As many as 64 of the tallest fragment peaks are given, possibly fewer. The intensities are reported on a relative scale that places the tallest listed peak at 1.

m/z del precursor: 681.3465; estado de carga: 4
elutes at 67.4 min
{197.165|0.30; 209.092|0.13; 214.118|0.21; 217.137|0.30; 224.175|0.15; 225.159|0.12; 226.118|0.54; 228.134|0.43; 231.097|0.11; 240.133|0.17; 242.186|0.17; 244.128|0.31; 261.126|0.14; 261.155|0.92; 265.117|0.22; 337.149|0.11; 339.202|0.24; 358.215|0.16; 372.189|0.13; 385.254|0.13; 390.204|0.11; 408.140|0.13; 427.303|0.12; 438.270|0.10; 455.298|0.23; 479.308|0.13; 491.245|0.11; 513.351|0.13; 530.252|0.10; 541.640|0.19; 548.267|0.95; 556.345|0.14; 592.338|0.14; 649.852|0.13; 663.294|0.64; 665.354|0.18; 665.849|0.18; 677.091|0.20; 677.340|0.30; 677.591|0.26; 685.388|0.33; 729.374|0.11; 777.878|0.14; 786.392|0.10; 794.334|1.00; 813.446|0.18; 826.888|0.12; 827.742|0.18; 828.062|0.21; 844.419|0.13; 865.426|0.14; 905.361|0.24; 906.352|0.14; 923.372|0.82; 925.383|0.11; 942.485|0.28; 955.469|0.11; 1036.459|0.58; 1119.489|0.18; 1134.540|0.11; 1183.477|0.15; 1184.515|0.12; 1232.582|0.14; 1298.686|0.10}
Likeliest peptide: KLNVTEQEKIDKLM(+15.99)IEMDGTENK
Confidence in the match: high
Molecular formula: C114H196N30O42S2; Matched intensity: 70%; Taxon: Homo sapiens; Precursor neutral mass: 2721.357 Da
Peak identities:
- internal NV, 214.118
- b2-18, 224.175
- b2-17, 225.159
- internal LN, 228.134
- internal TE, 231.097
- b2, 242.186
- y2-17, 244.128
- internal LM(+15.99), 261.126
- y2, 261.155
- b3-17, 339.202
- y3-18, 372.189
- a4, 427.303
- b4-17, 438.270
- b4, 455.298
- y4, 491.245
- y5-18, 530.252
- y5, 548.267
- b5, 556.345
- b10^2, 592.338
- b11^2, 649.852
- y6, 663.294
- parent-17^4, 677.091
- parent-17^4 iso1, 677.340
- parent-17^4 iso2, 677.591
- b6, 685.388
- y7, 794.334
- b7, 813.446
- y14^2, 826.888
- y22^3, 865.426
- y8-18, 905.361
- y8-17, 906.352
- y8, 923.372
- b8, 942.485
- y16^2, 955.469
- y9, 1036.459
- y19^2, 1134.540
- y21-17^2, 1232.582
- b11, 1298.686

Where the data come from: organism=Homo sapiens. Experimental condition: material: cultured cells; fraction: HILIC fraction 13. The protease here was trypsin. Fragmentation was carried out by HCD.